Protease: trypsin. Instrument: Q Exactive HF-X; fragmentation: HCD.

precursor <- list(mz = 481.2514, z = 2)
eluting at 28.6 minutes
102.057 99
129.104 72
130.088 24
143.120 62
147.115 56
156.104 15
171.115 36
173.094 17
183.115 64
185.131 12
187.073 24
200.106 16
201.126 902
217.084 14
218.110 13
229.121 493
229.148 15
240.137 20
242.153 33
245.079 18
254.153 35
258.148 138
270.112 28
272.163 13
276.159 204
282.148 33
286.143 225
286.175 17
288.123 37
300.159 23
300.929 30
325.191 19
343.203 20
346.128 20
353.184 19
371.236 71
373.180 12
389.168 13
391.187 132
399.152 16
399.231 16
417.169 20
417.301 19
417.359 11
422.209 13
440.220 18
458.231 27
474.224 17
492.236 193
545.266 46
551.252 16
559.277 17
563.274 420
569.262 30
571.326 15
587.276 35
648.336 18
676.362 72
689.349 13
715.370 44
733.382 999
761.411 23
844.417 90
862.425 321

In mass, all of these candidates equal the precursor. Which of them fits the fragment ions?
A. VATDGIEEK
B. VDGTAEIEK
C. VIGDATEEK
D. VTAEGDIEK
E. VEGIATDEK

Answer: E

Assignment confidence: 0.99
What each peak is: Imm-E = 102.06, y1-H2O = 129.10, y1-NH3 = 130.09, internal GI-CO = 143.12, y1 = 147.12, internal GI = 171.12, internal AT = 173.09, internal IA = 185.13, internal EG = 187.07, a2 = 201.13, internal TD = 217.08, b2 = 229.12, internal GIA = 242.15, internal DE = 245.08, a3 = 258.15, internal ATD-H2O = 270.11, y2 = 276.16, internal EGI-H2O = 282.15, b3 = 286.14, internal ATD = 288.12, internal EGI = 300.16, internal GIAT = 343.20, internal TDE = 346.13, a4 = 371.24, y3-H2O = 373.18, y3 = 391.19, b4 = 399.23, internal ATDE = 417.17, y4-H2O = 474.22, y4 = 492.24, y5-H2O = 545.27, y5 = 563.27, y6 = 676.36, y7-H2O = 715.37, y7 = 733.38, y8-H2O = 844.42, y8 = 862.43